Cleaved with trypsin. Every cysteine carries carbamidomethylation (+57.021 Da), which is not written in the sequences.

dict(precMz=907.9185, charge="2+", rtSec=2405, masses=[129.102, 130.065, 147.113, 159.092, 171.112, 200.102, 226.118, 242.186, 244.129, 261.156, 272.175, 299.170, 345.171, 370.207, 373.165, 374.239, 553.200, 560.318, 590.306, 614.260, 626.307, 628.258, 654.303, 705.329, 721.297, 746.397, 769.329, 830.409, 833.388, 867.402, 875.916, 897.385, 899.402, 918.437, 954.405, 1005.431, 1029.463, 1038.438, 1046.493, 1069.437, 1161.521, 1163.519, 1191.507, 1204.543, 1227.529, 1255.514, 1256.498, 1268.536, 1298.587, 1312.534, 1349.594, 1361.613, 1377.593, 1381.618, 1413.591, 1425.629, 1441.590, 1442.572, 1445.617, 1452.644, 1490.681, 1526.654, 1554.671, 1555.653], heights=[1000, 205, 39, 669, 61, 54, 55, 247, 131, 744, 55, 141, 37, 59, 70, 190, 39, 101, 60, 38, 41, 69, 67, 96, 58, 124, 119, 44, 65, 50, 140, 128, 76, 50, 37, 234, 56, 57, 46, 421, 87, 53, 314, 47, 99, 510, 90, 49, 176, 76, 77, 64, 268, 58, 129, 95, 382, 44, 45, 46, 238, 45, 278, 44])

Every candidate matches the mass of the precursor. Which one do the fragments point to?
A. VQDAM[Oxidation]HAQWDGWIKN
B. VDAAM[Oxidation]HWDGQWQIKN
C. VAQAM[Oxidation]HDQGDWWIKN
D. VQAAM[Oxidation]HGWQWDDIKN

Choose C, VAQAM[Oxidation]HDQGDWWIKN. How many b and y ions does each candidate match? 12 for A, 5 for B, 22 for C and 12 for D.

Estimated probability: 99%
Peak identities: 159.092 immonium W, 171.112 b2+, 200.102 internal AQ, 242.186 internal IK, 244.129 y2-NH3+, 261.156 y2+, 299.170 b3+, 345.171 internal WW-CO, 370.207 b4+, 373.165 internal WW, 374.239 y3+, 560.318 y4+, 590.306 b6-CH4SO+, 626.307 a6+, 628.258 b11++, 654.303 b6+, 705.329 b7-CH4SO+, 721.297 b12++, 746.397 y5+, 769.329 b7+, 833.388 b8-CH4SO+, 875.916 p-CH4SO++, 897.385 b8+, 899.402 p-NH3++, 918.437 y7+, 954.405 b9+, 1005.431 b10-CH4SO+, 1029.463 y8-NH3+, 1046.493 y8+, 1069.437 b10+, 1161.521 y9+, 1191.507 b11-CH4SO+, 1255.514 b11+, 1298.587 y10+, 1377.593 b12-CH4SO+, 1381.618 y11-CH4SO+, 1413.591 a12+, 1441.590 b12+, 1445.617 y11+, 1490.681 b13-CH4SO+, 1554.671 b13+